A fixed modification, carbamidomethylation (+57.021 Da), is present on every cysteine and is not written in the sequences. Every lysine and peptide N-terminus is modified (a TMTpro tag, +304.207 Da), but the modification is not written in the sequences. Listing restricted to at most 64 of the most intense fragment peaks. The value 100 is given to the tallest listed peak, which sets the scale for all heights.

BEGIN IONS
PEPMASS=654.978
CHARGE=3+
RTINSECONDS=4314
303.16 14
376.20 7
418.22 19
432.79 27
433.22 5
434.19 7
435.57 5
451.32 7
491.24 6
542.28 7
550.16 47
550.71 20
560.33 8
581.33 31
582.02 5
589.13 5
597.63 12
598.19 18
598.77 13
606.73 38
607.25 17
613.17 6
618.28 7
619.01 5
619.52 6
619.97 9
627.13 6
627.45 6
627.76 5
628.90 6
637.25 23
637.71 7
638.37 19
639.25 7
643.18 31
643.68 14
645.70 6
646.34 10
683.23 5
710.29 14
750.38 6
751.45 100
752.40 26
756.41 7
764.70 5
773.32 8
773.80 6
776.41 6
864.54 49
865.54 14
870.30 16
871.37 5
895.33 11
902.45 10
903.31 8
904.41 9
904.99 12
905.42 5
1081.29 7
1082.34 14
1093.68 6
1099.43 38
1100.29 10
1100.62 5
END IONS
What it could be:
- EFGLLNN(+0.98)CEYDQR: 0.60
- EFGLLN(+0.98)NCEYDQR: 0.35
Protein match: cAMP-binding proteins-catabolite gene activator and regulatory subunit of cAMP-dependent protein kinase (KY5_5379, A0A291QFU9); Residues: 304-316; Organism: Streptomyces formicae; Measured neutral mass: 1961.912 Da
Fragment annotation, taking the likeliest candidate: y2 = 303.16, y3 = 418.22, y5 = 710.29, y6 = 870.30, y8 = 1099.43, y8^2+ = 550.16, y9^2+ = 606.73, b1 = 434.19, b4 = 751.45, b5 = 864.54, b5^2+ = 432.79, b7 = 1093.68, b8^2+ = 627.45, b12^2+ = 895.33, b8-H2O^2+ = 618.28, b2 or y4 = 581.33, b4 isotope = 752.40, b5 isotope = 865.54, y6 isotope = 871.37, y8 isotope = 1100.29

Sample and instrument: This sample is of Streptomyces formicae origin. Experimental condition: material: whole-cell biomass; medium: SFM agar; time: 5 days growth. The proteins had been digested by trypsin. How were the spectra acquired? On Orbitrap Eclipse, using CID. Low-resolution MS/MS; allow 0.5 m/z on fragment masses.